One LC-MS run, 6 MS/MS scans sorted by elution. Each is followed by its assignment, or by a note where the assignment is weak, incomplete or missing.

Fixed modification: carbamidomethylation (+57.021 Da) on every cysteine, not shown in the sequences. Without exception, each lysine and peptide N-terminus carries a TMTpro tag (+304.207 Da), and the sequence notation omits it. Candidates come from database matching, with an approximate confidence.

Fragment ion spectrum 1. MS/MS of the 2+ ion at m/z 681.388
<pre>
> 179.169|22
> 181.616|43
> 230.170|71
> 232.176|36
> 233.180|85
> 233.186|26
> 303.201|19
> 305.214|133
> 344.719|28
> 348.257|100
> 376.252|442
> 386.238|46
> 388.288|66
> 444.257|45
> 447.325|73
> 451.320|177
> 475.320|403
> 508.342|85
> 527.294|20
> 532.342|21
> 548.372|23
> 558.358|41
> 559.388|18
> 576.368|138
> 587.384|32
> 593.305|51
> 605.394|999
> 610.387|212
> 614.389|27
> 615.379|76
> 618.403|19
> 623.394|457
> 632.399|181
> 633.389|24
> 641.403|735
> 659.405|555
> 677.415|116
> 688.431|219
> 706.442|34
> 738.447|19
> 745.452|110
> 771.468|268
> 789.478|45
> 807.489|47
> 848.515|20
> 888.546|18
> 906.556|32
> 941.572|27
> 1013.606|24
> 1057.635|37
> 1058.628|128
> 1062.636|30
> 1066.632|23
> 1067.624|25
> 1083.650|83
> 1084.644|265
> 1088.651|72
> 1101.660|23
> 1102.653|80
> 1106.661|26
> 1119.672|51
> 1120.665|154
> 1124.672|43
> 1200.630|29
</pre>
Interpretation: AVTT[Phospho]PGK
Match confidence: 0.99
Ion assignments: tag ion (305.214) | y4-H3PO4++ (344.719) | a1 (348.257) | b1 (376.252) | a2 (447.325) | y1 (451.320) | b2 (475.320) | y2 (508.342) | a3 (548.372) | b3-H2O (558.358) | b3 (576.368) | y3-H2O (587.384) | y3 (605.394) | prec-H3PO4++ (632.399) | b4-H3PO4 (659.405) | y4-H3PO4 (688.431) | y5-H3PO4 (789.478) | y6-H3PO4 (888.546)

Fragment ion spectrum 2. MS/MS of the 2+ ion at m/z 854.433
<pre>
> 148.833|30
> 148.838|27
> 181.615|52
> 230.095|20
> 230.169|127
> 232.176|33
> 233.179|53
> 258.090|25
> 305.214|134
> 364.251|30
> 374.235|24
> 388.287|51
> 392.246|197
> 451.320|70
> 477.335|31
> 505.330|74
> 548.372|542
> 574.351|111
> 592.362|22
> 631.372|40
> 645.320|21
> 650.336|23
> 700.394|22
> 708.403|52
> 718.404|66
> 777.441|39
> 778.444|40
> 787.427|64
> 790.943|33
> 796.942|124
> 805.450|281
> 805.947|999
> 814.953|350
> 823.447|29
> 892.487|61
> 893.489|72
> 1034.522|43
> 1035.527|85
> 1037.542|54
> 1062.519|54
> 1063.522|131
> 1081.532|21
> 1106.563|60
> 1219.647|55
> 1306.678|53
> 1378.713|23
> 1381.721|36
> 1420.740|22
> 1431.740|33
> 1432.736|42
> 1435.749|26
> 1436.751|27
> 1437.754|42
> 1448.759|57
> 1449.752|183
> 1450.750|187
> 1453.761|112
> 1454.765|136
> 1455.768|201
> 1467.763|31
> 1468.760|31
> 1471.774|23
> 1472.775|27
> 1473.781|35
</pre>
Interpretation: SLSGS[Phospho]SPCPK
Match confidence: 0.80
Other contenders: SLS[Phospho]GSSPCPK (confidence 0.15)
Localization is not certain.
Ion assignments under the best match: tag ion (305.214) | a1 (364.251) | b1 (392.246) | y1 (451.320) | a2 (477.335) | b2 (505.330) | y2 (548.372) | b3-H2O (574.351) | b3 (592.362) | b4-H2O (631.372) | y3 (708.403) | b5-H3PO4 (718.404) | y4 (805.450) | y5 (892.487) | b8-H3PO4 (1062.519)

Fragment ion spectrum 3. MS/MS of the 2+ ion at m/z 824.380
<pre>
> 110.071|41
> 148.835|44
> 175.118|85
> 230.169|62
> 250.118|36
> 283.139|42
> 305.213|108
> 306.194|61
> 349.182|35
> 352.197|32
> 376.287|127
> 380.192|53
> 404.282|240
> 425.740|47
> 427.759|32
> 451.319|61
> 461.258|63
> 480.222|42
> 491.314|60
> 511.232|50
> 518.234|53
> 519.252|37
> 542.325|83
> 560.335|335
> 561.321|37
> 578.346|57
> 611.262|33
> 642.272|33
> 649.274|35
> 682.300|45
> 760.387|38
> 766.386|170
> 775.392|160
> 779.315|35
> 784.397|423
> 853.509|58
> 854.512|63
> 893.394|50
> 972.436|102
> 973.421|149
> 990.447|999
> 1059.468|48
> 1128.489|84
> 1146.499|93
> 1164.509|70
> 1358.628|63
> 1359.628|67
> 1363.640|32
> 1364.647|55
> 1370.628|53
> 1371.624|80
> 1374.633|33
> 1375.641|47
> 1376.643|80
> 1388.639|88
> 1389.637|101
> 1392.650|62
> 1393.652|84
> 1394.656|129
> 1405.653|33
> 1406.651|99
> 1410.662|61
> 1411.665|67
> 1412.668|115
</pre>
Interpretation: VSS[Phospho]PPNAMMSSR
Match confidence: 0.99
Ion assignments: y1 (175.118) | internal PNA (283.139) | tag ion (305.213) | y3 (349.182) | a1 (376.287) | internal PPNA (380.192) | b1 (404.282) | y4 (480.222) | b2 (491.314) | internal PPNAM (511.232) | b3-H3PO4 (560.335) | y5 (611.262) | internal PPNAMM (642.272) | y6 (682.300) | prec-H3PO4++ (775.392) | y7-NH3 (779.315) | y8 (893.394) | y9-H2O (972.436) | y9-NH3 (973.421) | y9 (990.447) | y10-H3PO4 (1059.468) | y11-H3PO4 (1146.499)

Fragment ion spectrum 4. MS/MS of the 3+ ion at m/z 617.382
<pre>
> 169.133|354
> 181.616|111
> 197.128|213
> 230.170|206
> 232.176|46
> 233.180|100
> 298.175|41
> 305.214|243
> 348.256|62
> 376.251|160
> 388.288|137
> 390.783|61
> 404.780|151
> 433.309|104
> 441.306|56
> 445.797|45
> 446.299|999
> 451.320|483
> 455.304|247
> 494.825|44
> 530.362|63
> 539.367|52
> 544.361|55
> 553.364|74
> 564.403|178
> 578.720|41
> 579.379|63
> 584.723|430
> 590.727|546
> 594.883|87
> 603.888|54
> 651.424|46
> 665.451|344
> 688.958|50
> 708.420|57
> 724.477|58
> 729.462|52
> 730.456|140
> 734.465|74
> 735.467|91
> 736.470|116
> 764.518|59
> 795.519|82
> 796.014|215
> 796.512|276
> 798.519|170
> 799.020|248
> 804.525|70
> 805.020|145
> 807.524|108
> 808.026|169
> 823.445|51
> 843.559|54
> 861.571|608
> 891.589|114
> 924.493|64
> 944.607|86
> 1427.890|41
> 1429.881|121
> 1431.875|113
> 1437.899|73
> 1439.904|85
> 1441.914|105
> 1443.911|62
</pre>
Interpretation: AKT[Phospho]PVTLK
Match confidence: 0.99
Ion assignments: internal PV-CO (169.133) | internal PV (197.128) | internal PVT (298.175) | tag ion (305.214) | a1 (348.256) | b1 (376.251) | b2++ (404.780) | y1-H2O (433.309) | b3-H3PO4++ (446.299) | y1 (451.320) | b4-H3PO4++ (494.825) | b5-H3PO4++ (544.361) | y2 (564.403) | prec-H3PO4+++ (584.723) | b6-H3PO4++ (594.883) | b7-H3PO4++ (651.424) | y3 (665.451) | y7-H3PO4++ (688.958) | y4 (764.518) | y5-H2O (843.559) | y5 (861.571) | b3-H3PO4 (891.589) | y6-H3PO4 (944.607)

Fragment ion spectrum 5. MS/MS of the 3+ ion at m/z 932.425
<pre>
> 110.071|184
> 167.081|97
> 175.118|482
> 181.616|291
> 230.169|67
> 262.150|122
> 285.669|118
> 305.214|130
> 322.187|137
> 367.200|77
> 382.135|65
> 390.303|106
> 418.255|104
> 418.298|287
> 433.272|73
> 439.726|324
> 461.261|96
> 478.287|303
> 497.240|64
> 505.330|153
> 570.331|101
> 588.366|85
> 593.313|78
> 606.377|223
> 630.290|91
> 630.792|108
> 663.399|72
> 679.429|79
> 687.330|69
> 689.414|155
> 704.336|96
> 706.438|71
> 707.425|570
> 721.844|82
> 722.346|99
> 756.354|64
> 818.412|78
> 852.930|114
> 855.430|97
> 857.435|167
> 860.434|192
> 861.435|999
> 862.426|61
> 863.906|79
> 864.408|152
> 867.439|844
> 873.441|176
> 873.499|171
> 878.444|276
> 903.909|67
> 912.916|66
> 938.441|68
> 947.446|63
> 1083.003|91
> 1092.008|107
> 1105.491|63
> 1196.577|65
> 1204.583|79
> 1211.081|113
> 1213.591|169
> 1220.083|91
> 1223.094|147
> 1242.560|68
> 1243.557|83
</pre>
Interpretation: LSTTPS[Phospho]PTS[Phospho]SLHEDGVEDFRR
Match confidence: 0.40
Other contenders: LSTTPS[Phospho]PTSS[Phospho]LHEDGVEDFRR (confidence 0.30); LSTTPS[Phospho]PT[Phospho]SSLHEDGVEDFRR (confidence 0.25)
Localization is not certain.
Ion assignments under the best match: immonium H (110.071) | y1 (175.118) | tag ion (305.214) | internal HED (382.135) | a1 (390.303) | b1 (418.298) | y7++ (439.726) | y3-NH3 (461.261) | y3 (478.287) | y8++ (497.240) | b2 (505.330) | b3-H2O (588.366) | y4 (593.313) | b3 (606.377) | y10++ (630.290) | y10++ isotope (630.792) | a4 (679.429) | b4-H2O (689.414) | b4 (707.425) | y7-H2O (860.434) | y15-H3PO4++ (863.906) | y15-H3PO4++ isotope (864.408) | b6-H3PO4 (873.499) | y7 (878.444) | y9-NH3 (1105.491)

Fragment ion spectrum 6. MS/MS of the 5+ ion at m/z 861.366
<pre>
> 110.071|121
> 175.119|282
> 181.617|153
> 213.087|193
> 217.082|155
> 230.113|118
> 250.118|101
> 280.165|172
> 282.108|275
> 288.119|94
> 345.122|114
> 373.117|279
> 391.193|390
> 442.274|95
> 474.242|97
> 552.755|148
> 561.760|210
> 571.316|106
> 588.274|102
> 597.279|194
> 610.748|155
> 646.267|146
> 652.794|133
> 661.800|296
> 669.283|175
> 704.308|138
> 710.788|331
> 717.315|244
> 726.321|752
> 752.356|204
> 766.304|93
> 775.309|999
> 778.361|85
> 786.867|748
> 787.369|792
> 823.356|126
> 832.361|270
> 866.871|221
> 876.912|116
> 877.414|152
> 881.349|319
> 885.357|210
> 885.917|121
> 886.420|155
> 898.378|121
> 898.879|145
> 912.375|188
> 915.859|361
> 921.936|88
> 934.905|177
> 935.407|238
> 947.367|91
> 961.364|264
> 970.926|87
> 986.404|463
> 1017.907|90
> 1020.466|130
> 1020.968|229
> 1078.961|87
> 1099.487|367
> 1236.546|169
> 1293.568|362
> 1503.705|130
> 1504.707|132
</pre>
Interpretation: HETS[Phospho]DHEAEEPDCIISEAPTS[Phospho]PLGHLTSEYDTDR
Match confidence: 0.65
Other contenders: HET[Phospho]SDHEAEEPDCIISEAPTS[Phospho]PLGHLTSEYDTDR (confidence 0.35)
Localization is not certain.
Ion assignments under the best match: immonium H (110.071) | y1 (175.119) | internal PD (213.087) | internal SE (217.082) | internal SEA (288.119) | internal PDC (373.117) | y3 (391.193) | b1 (442.274) | b7-H3PO4++ (561.760) | b2 (571.316) | b8-H3PO4++ (597.279) | b7++ (610.748) | b8++ (646.267) | b9-H3PO4++ (661.800) | y5 (669.283) | b9++ (710.788) | b10-H3PO4++ (726.321) | y13++ (752.356) | b10-H2O++ (766.304) | b10++ (775.309) | y14-H3PO4++ (786.867) | y14-H3PO4++ isotope (787.369) | b12-H3PO4++ (832.361) | b12++ (881.349) | y7 (885.357) | y16-H3PO4++ (885.917) | y16-H3PO4++ isotope (886.420) | b13-H3PO4++ (912.375) | y16++ (934.905) | y16++ isotope (935.407) | b13++ (961.364) | y8 (986.404) | b14++ (1017.907) | y9 (1099.487) | y10 (1236.546) | y11 (1293.568) | y13 (1503.705) | y13 isotope (1504.707)

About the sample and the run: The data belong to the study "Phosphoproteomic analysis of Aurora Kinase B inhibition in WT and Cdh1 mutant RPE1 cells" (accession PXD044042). Organism: Homo sapiens. The sample: strain: RPE1; material: cells; tmt mix: wild type and Cdh1 mutant, barasertib and untreated. Proteins were digested with trypsin. The peptide ions were fragmented by HCD; the mass spectrometer was Orbitrap Eclipse.